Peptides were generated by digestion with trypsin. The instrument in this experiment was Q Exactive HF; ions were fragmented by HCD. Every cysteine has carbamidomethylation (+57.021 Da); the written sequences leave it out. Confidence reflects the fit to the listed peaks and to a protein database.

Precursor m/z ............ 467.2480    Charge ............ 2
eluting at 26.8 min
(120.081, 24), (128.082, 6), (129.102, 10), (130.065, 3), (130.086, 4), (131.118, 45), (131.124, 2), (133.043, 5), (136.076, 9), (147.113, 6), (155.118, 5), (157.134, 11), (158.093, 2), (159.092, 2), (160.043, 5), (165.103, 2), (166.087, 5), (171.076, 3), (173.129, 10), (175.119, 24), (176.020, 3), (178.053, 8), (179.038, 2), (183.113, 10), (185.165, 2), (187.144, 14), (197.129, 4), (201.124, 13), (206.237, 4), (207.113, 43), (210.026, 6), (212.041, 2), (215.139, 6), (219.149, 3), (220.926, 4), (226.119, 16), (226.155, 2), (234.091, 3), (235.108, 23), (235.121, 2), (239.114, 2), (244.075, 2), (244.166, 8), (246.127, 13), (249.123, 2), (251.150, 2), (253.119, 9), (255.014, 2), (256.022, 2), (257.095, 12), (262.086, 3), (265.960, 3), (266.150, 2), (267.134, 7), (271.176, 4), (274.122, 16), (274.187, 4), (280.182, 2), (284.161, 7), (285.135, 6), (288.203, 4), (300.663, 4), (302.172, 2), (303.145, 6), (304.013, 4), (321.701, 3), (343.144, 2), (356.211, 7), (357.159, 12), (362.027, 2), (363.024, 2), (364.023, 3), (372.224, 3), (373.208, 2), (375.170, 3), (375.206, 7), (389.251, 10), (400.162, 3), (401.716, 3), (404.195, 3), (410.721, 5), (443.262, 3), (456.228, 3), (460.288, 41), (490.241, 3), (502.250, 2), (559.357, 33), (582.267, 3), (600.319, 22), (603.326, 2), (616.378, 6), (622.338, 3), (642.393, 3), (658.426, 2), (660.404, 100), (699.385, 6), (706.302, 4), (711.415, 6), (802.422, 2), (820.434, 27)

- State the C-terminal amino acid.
  Residue: lysine (K).

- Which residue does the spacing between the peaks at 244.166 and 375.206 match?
  The interval measures 131.040 and matches methionine (M), residue mass 131.040.

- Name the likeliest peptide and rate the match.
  {"SFVPQMPK": "98%"}

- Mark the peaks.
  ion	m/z
imm F	120.081
y1-H2O	129.102
y1-NH3	130.086
y1	147.113
a2	207.113
y2-H2O	226.155
b2	235.108
y2	244.166
y5++	300.663
y3	375.206
y5	600.319
y6	699.385
Further peaks fit a co-eluting peptide: LCTVATLR, 2+, precursor 467.26. Ions: y1 175.119, b2 274.122, y2 288.203, b3 375.170, y3 389.251, y4 460.288, y5 559.357, y6 660.404, y7 820.434